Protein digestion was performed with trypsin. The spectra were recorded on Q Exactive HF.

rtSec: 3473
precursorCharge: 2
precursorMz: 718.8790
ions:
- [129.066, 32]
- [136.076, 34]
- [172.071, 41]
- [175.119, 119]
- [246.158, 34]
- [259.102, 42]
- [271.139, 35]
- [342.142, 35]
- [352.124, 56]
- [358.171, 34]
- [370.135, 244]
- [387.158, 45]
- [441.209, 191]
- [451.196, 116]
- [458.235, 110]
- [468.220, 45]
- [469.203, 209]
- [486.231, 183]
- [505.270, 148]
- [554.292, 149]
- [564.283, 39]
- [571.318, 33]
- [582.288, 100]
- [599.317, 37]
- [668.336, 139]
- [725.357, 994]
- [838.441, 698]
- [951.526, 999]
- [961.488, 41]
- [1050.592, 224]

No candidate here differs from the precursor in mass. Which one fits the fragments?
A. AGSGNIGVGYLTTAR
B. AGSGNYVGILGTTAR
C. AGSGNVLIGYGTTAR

The answer is C.

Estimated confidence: 0.99
Fragment matches:
175.119  y1 +R
246.158  y2 +A
505.270  y5 +GTT
668.336  y6 +Y
725.357  y7 +G
838.441  y8 +I
951.526  y9 +L
1050.592  y10 +V
129.066  b2 +AG
387.158  b5 +SGN
486.231  b6 +V
599.317  b7 +L
370.135  b5-NH3
468.220  b6-H2O
469.203  b6-NH3
582.288  b7-NH3
458.235  a6
571.318  a7
172.071  internal GN
259.102  internal SGN
271.139  internal GNV
358.171  internal SGNV
136.076  Y immonium